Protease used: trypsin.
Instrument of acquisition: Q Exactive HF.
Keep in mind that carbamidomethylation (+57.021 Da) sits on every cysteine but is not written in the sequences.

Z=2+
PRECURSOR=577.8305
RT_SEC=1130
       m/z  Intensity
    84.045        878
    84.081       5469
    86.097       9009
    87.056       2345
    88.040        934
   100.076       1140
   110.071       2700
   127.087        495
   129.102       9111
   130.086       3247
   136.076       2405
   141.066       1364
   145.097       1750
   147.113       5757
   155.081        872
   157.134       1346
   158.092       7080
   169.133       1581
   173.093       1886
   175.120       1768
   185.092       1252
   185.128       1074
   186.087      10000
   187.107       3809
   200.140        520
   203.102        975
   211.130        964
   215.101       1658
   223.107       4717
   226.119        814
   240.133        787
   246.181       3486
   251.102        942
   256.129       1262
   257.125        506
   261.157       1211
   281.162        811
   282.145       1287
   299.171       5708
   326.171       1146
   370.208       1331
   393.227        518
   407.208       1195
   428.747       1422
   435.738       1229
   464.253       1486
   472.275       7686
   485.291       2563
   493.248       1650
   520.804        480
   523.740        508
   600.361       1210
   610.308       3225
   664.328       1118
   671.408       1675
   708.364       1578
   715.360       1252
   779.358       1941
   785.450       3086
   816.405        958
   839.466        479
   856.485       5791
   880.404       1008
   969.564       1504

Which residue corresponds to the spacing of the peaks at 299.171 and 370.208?
Observed difference: 71.037. Matching residue: alanine (A). Residue mass: 71.037.

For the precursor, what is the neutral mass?
Multiplying (m/z − 1.00728) by 2 gives a neutral mass of 1153.646 Da.

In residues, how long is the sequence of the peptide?
Residues: 11.

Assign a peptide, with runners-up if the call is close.
NALANAKPEVK
Certainty: 0.99

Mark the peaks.
y_1 147.113
y_2 246.181
y_4 472.275
y_6 671.408
y_7 785.450
y_7^2 393.227
y_8 856.485
y_8^2 428.747
y_9 969.564
y_9^2 485.291
y_10^2 520.804
b_2 186.087
b_3 299.171
b_4 370.208
y_1-H2O 129.102
y_1-NH3 130.086
y_8-NH3 839.466
b_3-H2O 281.162
b_3-NH3 282.145
a_1 87.056
a_2 158.092
int AL-CO 157.134
int AL 185.128
int AK 200.140
int ANA 257.125
int PEV 326.171
imm. E-H2O 84.045
imm. K-NH3 84.081
imm. L/I 86.097

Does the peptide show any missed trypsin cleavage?
Zero.

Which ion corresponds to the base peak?
At m/z 186.087 the ion is b_2, which denotes the first 2 residues (NA), charge 1+.

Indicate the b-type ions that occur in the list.
b2, b3 and b4.

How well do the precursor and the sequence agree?
Expected m/z 577.8300; deviation +0.8 ppm.